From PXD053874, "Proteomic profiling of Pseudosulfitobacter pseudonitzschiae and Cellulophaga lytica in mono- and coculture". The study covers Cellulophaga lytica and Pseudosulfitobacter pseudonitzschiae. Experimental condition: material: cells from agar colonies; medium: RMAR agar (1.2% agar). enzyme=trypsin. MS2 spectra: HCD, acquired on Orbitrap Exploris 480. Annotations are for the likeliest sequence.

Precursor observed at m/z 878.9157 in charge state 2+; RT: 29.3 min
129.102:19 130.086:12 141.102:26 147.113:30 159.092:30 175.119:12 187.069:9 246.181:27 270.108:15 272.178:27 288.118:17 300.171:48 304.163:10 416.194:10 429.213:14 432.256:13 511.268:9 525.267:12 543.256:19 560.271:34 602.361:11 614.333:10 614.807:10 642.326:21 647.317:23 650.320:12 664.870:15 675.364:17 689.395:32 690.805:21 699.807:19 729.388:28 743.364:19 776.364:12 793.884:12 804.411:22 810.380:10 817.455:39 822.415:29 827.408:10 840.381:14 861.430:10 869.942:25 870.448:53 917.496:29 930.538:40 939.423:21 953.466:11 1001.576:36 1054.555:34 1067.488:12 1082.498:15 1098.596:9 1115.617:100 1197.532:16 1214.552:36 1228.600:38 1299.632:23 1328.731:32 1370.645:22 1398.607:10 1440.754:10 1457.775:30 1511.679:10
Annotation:
| m/z | ion |
|---|---|
| 129.102 | y1-H2O |
| 130.086 | y1-NH3 |
| 147.113 | y1 |
| 187.069 | b2 |
| 270.108 | b3-H2O |
| 288.118 | b3 |
| 525.267 | b6-H2O |
| 543.256 | y5-NH3 |
| 647.317 | y6 |
| 776.364 | y7 |
| 939.423 | y8 |
| 1067.488 | y9 |
| 1197.532 | b11 |
| 1214.552 | y10 |
| 1370.645 | y12 |
Peptide: GETVGVFQYESPGMQK (prob. 0.99)
PTMs: none | Chemical formula: C77H117N19O26S | Monoisotopic mass: 1755.8138 Da | Precursor mass error: +1.7 ppm | Matched intensity: 20% | Bonds covered: 10 of 15 | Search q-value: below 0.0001 | Protein: DNA polymerase III subunit alpha (Celly_1702, F0RAX0) | Residues: 917-932 | Protein's organism: Cellulophaga lytica | Observed mass: 1755.817 Da | Residues the ladder does not order: G1-E2, G5-V6, P12-Q15
Looks chimeric with: LWENVNALQSGLKER, charge 2, m/z 878.98; its peaks: y1 175.119, b2 300.171, y2 304.163, b3 429.213, y3 432.256, y5 602.361, b5 642.326, y6 689.395, y7 817.455, b7 827.408, y8 930.538, y9 1001.576, y10 1115.617, y12 1328.731, y13 1457.775